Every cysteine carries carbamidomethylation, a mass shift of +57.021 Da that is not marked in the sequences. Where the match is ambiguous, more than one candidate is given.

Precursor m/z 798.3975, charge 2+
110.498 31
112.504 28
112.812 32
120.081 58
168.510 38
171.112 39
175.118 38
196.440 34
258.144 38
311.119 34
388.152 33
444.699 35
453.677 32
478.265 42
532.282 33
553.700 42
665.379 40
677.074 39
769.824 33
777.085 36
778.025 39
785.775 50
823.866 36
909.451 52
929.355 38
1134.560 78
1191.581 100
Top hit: IGSFGPQEDVLFMR
ID confidence: 99%
Mods: none
Backbone bonds with an ion: 7 of 13
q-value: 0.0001
Protein's organism: Sparus aurata
Observed mass: 1594.780 Da
Order not shown by the fragments: I1-G2, P6-Q7, E8-D9, V10-M13
Assignments: 175.118 y1 | 665.379 y5 | 909.451 y7 | 1134.560 y9 | 1191.581 y10 | 171.112 b2 | 258.144 b3 | 120.081 imm. F

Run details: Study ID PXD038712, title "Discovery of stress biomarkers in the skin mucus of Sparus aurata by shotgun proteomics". Sample: Sparus aurata. Skin mucus diluted, solubilised with DTT/EDTA buffer, cleaned up with a 2D clean-up kit, SP3 preparation, trypsin/LysC digestion; nanoLC C18 (50 cm) on Q Exactive, positive DDA top-10 HCD. The digest was prepared with trypsin. Spectrometer: Q Exactive.